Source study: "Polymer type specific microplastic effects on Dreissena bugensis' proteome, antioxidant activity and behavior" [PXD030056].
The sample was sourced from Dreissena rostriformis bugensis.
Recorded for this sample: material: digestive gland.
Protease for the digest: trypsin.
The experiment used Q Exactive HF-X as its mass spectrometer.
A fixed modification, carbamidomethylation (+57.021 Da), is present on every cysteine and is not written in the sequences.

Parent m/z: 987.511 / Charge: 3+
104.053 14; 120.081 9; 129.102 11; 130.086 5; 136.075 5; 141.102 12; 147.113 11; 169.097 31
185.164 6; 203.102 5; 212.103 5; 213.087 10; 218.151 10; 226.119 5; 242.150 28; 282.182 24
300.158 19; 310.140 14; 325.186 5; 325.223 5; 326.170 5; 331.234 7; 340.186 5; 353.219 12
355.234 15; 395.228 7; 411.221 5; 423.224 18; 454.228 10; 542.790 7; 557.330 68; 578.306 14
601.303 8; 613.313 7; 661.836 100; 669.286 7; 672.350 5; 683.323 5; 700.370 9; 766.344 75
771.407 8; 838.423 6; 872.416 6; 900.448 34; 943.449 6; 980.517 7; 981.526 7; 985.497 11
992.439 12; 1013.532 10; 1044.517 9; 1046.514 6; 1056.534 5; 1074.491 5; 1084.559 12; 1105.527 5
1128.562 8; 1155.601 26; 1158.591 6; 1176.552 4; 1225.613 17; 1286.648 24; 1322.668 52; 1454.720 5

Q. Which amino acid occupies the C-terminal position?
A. It is lysine (K).

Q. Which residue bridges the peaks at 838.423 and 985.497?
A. A difference of 147.074 is observed; it matches phenylalanine (F), residue mass 147.068.

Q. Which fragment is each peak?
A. {"661.84": "y12^2", "557.33": "y5", "1322.67": "y12", "900.45": "y8", "169.10": "int. PA", "1155.60": "b11", "282.18": "int. PAL", "1286.65": "b12", "423.22": "int. PPDL", "1225.61": "y11", "310.14": "int. PPD", "104.05": "immonium M", "141.10": "int. PA-CO", "353.22": "int. PALA", "1084.56": "b10", "147.11": "y1", "985.50": "b9", "129.10": "y1-H2O", "454.23": "int. PNLE", "213.09": "int. DP", "1013.53": "y9", "218.15": "y2", "700.37": "int. PNLEFV", "120.08": "immonium F", "1128.56": "y10", "669.29": "int. PDLPMD", "331.23": "y3", "613.31": "y11^2", "838.42": "b8", "185.16": "a2", "1454.72": "b14", "326.17": "int. PDL", "411.22": "int. PELA", "212.10": "int. PN", "340.19": "int. PEL", "672.35": "y6", "325.19": "int. PNL", "130.09": "y1-NH3"}

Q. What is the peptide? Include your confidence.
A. {"LVGDPNLEFVAMPALAPPDLPMDPELAK": "99%"}